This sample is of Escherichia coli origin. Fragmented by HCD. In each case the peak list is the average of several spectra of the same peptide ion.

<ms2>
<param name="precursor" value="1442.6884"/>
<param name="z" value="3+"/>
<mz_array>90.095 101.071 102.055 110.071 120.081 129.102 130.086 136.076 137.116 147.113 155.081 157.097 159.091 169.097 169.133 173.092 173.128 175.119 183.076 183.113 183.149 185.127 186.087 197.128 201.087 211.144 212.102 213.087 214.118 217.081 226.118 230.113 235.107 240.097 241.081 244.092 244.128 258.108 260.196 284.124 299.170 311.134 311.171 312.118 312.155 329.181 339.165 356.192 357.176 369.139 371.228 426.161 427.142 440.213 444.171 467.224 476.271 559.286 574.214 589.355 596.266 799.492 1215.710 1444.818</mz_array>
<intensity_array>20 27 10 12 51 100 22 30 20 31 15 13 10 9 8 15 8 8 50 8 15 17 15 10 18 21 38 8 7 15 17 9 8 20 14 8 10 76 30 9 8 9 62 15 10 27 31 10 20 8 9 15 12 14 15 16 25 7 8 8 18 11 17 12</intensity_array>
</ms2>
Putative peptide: EAGVQEADFLANVDKLSEDAFDDQC[Carbamidomethyl]TGANPRYPLISELK - 0.60 / something unlisted - 0.40
Peak identities:
147.113 → y1
260.196 → y2
476.271 → y4
589.355 → y5
799.492 → y7
1215.710 → y10
201.087 → b2
258.108 → b3
357.176 → b4
129.102 → y1-H2O
130.086 → y1-NH3
371.228 → y3-H2O
183.076 → b2-H2O
240.097 → b3-H2O
339.165 → b4-H2O
467.224 → b5-H2O
596.266 → b6-H2O
102.055 → a1
173.092 → a2
230.113 → a3
329.181 → a4
157.097 → internal GV
183.149 → internal PL-CO
185.127 → internal LA
186.087 → internal AN
211.144 → internal PL
212.102 → internal NP
214.118 → internal NV
217.081 → internal SE
244.092 → internal DQ
244.128 → internal DK
299.170 → internal LAN
356.192 → internal AGVQ
444.171 → internal QEAD
101.071 → imm Q
120.081 → imm F
136.076 → imm Y